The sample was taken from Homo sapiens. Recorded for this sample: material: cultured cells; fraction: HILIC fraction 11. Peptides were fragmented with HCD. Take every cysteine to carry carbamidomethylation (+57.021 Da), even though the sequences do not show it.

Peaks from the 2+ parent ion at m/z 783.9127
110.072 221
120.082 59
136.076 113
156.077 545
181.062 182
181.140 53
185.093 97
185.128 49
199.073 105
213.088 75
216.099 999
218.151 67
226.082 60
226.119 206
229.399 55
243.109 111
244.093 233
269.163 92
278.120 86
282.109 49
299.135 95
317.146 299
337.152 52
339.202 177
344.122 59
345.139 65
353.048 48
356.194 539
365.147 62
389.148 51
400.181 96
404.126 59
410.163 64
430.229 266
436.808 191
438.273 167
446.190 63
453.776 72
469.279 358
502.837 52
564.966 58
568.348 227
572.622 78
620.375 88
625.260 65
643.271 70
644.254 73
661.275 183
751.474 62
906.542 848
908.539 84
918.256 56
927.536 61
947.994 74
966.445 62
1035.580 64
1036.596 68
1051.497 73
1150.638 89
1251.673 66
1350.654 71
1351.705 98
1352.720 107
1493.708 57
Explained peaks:
m/z 156.077: y1
m/z 269.163: y2
m/z 356.194: y3
m/z 469.279: y4
m/z 568.348: y5
m/z 906.542: y8
m/z 453.776: y8²⁺
m/z 1035.580: y9
m/z 216.099: b2
m/z 317.146: b3
m/z 661.275: b6
m/z 199.073: b2-NH3
m/z 299.135: b3-H2O
m/z 400.181: b4-H2O
m/z 643.271: b6-H2O
m/z 644.254: b6-NH3
m/z 226.082: int(NE-H2O)
m/z 226.119: int(PQ)
m/z 244.093: int(NE)
m/z 339.202: int(PQL)
m/z 345.139: int(TNE)
m/z 438.273: int(PQLV)
m/z 446.190: int(TTNE)
m/z 110.072: immonium H
Proposed peptide: SQTTNEPQLVISLH
Assignment confidence: almost certain, 99%
Mods: none; Chemical formula: C67H111N19O24; Calculated monoisotopic mass: 1565.8049 Da; Precursor error: +3.8 ppm; Matched intensity: 65%; Source protein: Nuclear receptor coactivator 2 (NCOA2, Q15596); Protein positions: 358-371; Species: Homo sapiens